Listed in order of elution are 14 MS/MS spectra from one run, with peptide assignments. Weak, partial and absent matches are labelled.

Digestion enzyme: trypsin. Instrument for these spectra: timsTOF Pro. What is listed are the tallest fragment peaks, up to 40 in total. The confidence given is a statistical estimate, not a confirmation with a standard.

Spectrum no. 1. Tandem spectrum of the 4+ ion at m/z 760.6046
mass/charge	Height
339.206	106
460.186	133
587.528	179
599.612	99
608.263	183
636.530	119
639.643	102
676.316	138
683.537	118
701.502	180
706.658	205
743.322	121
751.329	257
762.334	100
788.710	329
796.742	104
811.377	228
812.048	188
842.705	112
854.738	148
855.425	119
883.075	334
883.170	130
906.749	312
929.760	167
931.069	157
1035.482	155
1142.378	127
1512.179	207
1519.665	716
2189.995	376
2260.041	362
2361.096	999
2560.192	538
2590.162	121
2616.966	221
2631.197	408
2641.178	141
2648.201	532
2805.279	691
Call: AYSASQATAASNAASSSRSTSGSRASSSSTSR, fairly confident, 90%
Modifications: none
Residues whose order the peaks leave open: A1-Y2, S11-N12, A13-S28, S29-R32
Ions assigned: 608.263 b6, 639.643 y20(3+), 706.658 y22(3+), 762.334 b8-H2O, 811.377 y26(3+), 883.075 y28(3+), 906.749 y29(3+), 2260.041 y24, 2361.096 y25, 2560.192 y27, 2590.162 b28, 2805.279 y30

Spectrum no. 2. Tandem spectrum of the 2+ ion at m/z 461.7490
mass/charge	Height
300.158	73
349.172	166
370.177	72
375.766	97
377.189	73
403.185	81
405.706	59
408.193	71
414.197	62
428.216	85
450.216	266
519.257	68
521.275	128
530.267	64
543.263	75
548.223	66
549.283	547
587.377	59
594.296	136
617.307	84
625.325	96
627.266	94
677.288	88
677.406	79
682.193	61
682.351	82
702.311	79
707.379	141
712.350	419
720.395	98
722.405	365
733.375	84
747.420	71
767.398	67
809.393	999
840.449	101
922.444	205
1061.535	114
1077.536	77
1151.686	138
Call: IPYVTSDK, confident, 99%
Modifications: none
Residues whose order the peaks leave open: S6-K8
Ions assigned: 349.172 y3, 450.216 y4, 549.283 y5, 712.350 y6, 809.393 y7

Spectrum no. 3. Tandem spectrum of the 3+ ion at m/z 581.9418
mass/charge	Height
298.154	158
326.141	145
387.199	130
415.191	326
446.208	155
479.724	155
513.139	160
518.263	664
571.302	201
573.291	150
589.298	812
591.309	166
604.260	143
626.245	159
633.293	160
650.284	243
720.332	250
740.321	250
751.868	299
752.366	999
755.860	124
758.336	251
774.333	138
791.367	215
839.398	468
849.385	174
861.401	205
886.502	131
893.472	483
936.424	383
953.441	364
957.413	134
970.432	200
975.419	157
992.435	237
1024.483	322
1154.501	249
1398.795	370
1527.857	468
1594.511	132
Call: SFAGSQAAANSYAASNAR, fairly confident, 90%
Modifications: none
Residues whose order the peaks leave open: S1-A8, A14-R18
Ions assigned: 518.263 y5, 571.302 y6-H2O, 589.298 y6, 720.332 b8, 752.366 y7, 774.333 b9-NH3, 791.367 b9, 839.398 y8, 936.424 y9-NH3, 953.441 y9, 975.419 b11-NH3, 992.435 b11, 1024.483 y10

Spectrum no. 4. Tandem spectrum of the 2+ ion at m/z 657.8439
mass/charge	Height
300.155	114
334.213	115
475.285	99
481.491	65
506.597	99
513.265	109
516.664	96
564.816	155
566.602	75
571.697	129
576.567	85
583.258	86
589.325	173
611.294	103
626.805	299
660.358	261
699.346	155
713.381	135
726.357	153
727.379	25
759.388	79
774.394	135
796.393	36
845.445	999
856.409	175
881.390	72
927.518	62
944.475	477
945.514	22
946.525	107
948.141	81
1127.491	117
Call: ADLAVANANAASVK, fairly confident, 90%
Modifications: none
Residues whose order the peaks leave open: A1-D2, A4-V5, A10-K14
Ions assigned: 300.155 b3, 475.285 y5, 564.816 y12(2+), 589.325 y6, 660.358 y7, 774.394 y8, 845.445 y9

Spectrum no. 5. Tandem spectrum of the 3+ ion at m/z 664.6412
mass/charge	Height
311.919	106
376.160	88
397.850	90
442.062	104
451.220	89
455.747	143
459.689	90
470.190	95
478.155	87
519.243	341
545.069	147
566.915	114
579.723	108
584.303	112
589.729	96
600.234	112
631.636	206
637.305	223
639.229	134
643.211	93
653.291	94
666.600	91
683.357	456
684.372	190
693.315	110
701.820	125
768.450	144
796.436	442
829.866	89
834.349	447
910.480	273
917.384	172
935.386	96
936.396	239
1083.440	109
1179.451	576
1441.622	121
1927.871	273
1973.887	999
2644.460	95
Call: C(+57.02)RPIGVLNM(+15.99)TDEAGEDAK, confident, 99%
Modifications: carbamidomethylation on C1 and oxidation on M9
Residues whose order the peaks leave open: C1-G5, G14-K18
Ions assigned: 455.747 b8(2+), 459.689 y9-NH3(2+), 478.155 int NM(+15.99)TD, 519.243 y5, 584.303 b5, 589.729 y11-H2O(2+), 637.305 b11(2+), 683.357 b6, 693.315 b12-NH3(2+), 701.820 b12(2+), 768.450 a7, 796.436 b7, 829.866 y16-NH3(2+), 834.349 y8, 910.480 b8, 917.384 y9-H2O, 935.386 y9, 1179.451 y11-NH3

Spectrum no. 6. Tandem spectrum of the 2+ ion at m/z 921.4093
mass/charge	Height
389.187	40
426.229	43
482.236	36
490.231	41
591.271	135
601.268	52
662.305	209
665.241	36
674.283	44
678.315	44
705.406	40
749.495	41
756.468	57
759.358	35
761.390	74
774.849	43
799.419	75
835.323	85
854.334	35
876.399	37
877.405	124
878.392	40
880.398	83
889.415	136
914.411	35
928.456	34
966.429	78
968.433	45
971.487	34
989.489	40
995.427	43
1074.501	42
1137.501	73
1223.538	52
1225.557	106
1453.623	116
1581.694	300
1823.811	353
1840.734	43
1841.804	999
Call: M(+15.99)IQTESM(+15.99)LDVADNSGAK, confident, 99%
Modifications: oxidation on M1 and oxidation on M7
Residues whose order the peaks leave open: M1-I2, S6-M7, D12-K17
Ions assigned: 389.187 b3, 490.231 b4, 591.271 y6, 601.268 b5-H2O, 662.305 y7, 761.390 y8, 835.323 b7-H2O, 876.399 y9, 889.415 prec-CH4SO(2+), 966.429 b8, 971.487 y10-H2O, 989.489 y10, 1223.538 y12, 1453.623 y14, 1581.694 y15

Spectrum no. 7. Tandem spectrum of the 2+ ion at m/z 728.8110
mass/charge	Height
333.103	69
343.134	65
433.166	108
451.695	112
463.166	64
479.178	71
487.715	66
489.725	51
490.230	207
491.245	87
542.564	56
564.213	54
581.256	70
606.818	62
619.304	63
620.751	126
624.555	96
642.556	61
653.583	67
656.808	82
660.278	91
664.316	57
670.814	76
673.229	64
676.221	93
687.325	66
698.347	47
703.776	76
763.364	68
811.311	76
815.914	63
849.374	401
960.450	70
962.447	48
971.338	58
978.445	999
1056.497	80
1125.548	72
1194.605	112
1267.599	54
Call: EDSFPFDQTNEK, fairly confident, 90%
Modifications: none
Residues whose order the peaks leave open: E1-F4, P5-D7, T9-K12
Ions assigned: 479.178 b4, 489.725 y8(2+), 491.245 y4, 619.304 y5, 960.450 y8-H2O, 978.445 y8

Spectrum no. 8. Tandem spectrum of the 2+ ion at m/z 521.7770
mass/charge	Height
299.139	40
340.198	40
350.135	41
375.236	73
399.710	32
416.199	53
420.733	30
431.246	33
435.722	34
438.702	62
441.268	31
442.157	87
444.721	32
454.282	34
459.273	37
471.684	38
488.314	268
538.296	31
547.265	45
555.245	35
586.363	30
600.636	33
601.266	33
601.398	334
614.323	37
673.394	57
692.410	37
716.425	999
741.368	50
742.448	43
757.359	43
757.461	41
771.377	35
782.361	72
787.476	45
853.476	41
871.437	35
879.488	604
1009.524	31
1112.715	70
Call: YYDLLVTR, confident, 99%
Modifications: none
Residues whose order the peaks leave open: V6-R8
Ions assigned: 299.139 a2, 375.236 y3, 431.246 y7-H2O(2+), 441.268 int DLLV, 442.157 b3, 488.314 y4, 555.245 b4, 601.398 y5, 716.425 y6, 879.488 y7

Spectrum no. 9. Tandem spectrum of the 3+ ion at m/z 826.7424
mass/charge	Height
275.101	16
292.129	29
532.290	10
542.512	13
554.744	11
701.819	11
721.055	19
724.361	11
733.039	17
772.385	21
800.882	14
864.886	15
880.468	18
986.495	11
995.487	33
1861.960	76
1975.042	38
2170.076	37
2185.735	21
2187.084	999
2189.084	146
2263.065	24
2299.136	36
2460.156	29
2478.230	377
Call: YQPNNPSANRDLLDEGTLYVAK, tentative, 60%; or other, tentative, 40%
Ions assigned: 275.101 b2-NH3, 292.129 b2, 772.385 y21(3+), 880.468 y8, 995.487 y9, 1861.960 y17, 2170.076 y20-NH3, 2187.084 y20

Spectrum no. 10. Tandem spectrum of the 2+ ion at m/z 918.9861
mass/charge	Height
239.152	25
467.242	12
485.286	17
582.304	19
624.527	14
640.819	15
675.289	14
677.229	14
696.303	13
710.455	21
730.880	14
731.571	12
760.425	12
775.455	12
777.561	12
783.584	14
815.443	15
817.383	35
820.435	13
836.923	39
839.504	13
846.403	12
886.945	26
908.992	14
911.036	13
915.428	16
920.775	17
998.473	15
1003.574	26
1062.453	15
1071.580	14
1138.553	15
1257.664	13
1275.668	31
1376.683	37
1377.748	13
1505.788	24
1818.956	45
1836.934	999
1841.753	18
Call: VLRDLIEYC(+57.02)LTEGQK, fairly confident, 90%
Modifications: carbamidomethylation on C9
Residues whose order the peaks leave open: V1-I6, Y8-L10, T11-E12, G13-K15
Ions assigned: 710.455 b6, 817.383 y7-H2O, 836.923 b14-H2O(2+), 839.504 b7, 998.473 y8, 1257.664 b10-H2O, 1275.668 b10, 1505.788 b12

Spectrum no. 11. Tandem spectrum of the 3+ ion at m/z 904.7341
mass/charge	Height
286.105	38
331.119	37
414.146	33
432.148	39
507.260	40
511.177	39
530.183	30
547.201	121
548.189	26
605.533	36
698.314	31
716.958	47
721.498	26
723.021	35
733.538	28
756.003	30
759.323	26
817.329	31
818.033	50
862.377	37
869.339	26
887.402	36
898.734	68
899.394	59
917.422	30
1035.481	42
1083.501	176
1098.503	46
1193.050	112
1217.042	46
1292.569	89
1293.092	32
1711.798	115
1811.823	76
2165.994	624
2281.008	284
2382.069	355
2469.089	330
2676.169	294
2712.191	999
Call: GADSTDPEEVAEYIHNNTFDTTTGK, fairly confident, 90%
Modifications: none
Residues whose order the peaks leave open: G1-A2, P7-V10, A11-H15, N16-K25
Ions assigned: 331.119 b4, 547.201 b6, 898.734 prec-H2O(3+), 1083.501 y19(2+), 1098.503 y10, 1292.569 y23(2+), 1711.798 y15, 2165.994 y19, 2281.008 y20, 2382.069 y21, 2469.089 y22, 2712.191 prec

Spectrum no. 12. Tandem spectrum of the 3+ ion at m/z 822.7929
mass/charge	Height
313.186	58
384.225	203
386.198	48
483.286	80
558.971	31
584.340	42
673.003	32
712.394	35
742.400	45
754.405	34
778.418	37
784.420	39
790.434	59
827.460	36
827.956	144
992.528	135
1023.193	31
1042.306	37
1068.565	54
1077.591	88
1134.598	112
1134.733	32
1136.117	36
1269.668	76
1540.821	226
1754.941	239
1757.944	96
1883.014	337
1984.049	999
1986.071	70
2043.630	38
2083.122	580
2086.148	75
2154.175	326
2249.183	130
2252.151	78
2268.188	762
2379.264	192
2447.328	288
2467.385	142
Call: VVNAVTQTLGTISERPDINTPLK, fairly confident, 90%
Modifications: none
Residues whose order the peaks leave open: T11-I12, S13-K23
Ions assigned: 313.186 b3, 384.225 b4, 386.198 int NAVT, 483.286 b5, 584.340 b6, 712.394 b7, 742.400 y13(2+), 827.460 y15(2+), 992.528 y18(2+), 1068.565 y20-H2O(2+), 1077.591 y20(2+), 1134.598 y21(2+), 1269.668 y11, 1540.821 y14, 1754.941 y16, 1883.014 y17, 1984.049 y18, 2083.122 y19, 2154.175 y20, 2268.188 y21

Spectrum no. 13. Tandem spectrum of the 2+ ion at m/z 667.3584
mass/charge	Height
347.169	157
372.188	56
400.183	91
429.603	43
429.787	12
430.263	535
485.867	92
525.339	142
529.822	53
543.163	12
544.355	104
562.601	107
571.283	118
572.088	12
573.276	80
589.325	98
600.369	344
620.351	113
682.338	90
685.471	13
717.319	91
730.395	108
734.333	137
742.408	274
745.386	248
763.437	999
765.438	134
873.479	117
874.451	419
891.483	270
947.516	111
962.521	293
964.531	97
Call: (-17.03)-QLFAQYGLPVSK, fairly confident, 90%
Modifications: cyclisation to pyroglutamate on the N-terminus
Residues whose order the peaks leave open: Q1-F3, G7-L8, P9-K12
Ions assigned: 347.169 int FAQ, 372.188 b3, 430.263 y4, 525.339 y5-H2O, 571.283 b5, 600.369 y6, 717.319 b6-NH3, 763.437 y7, 873.479 y8-H2O, 874.451 y8-NH3, 891.483 y8, 962.521 y9

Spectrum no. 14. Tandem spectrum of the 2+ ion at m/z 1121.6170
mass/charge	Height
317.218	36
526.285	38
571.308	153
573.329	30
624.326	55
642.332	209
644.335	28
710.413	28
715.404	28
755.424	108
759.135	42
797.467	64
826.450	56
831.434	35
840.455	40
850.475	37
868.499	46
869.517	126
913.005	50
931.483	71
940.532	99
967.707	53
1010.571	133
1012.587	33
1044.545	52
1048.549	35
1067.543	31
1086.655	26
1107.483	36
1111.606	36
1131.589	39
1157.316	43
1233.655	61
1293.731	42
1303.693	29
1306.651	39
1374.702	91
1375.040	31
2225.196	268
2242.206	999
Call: LAESGLAIIAATSLTDAAQQAVK, fairly confident, 90%
Modifications: none
Residues whose order the peaks leave open: L1-L6, T15-D16, A21-K23
Ions assigned: 317.218 y3, 571.308 b6, 573.329 y5, 624.326 b7-H2O, 642.332 b7, 715.404 y7, 755.424 b8, 868.499 b9, 913.005 y19-NH3(2+), 931.483 y9, 1010.571 b11, 1044.545 y10, 1111.606 b12, 1131.589 y11, 1293.731 b14-H2O, 1303.693 y13, 1374.702 y14, 2242.206 prec